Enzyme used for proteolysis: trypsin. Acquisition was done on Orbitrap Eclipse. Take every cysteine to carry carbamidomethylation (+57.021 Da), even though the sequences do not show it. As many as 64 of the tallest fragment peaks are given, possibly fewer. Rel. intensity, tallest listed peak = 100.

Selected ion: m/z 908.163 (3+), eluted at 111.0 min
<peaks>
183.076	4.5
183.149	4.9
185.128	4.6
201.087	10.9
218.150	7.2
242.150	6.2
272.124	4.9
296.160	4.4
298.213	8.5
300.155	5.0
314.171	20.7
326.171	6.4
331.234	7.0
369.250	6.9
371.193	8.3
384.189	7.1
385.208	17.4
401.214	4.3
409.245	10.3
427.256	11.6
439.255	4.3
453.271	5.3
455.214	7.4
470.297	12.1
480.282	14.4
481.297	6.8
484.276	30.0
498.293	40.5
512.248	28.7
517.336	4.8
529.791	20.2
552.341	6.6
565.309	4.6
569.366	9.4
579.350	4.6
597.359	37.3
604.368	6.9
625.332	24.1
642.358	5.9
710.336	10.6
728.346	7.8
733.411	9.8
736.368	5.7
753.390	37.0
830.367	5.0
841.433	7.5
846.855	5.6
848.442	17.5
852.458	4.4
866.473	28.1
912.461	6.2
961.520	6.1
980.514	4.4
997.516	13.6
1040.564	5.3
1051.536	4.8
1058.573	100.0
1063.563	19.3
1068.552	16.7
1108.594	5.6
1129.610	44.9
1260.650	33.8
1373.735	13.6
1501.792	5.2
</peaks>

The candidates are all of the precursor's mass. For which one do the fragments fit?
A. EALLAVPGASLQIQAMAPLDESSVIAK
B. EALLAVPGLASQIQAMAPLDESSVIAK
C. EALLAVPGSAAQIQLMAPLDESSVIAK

Option C, EALLAVPGSAAQIQLMAPLDESSVIAK.

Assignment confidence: 99%
Peaks accounted for: 183.076 [b2-H2O]; 185.128 [int AL]; 201.087 [b2]; 218.150 [y2]; 242.150 [int QI]; 296.160 [b3-H2O]; 298.213 [int ALL]; 314.171 [b3]; 326.171 [int PLD]; 331.234 [y3]; 369.250 [int ALLA]; 384.189 [int PGSAA]; 409.245 [b4-H2O]; 427.256 [b4]; 455.214 [int PLDE]; 470.297 [a5]; 480.282 [b5-H2O]; 498.293 [b5]; 512.248 [int PGSAAQ]; 517.336 [y5]; 529.791 [y10++]; 565.309 [y11++]; 569.366 [a6]; 579.350 [b6-H2O]; 597.359 [b6]; 604.368 [y6]; 733.411 [y7]; 848.442 [y8]; 961.520 [y9]; 1040.564 [y10-H2O]; 1058.573 [y10]; 1063.563 [y21++]; 1108.594 [b12]; 1129.610 [y11]; 1260.650 [y12]; 1373.735 [y13]; 1501.792 [y14]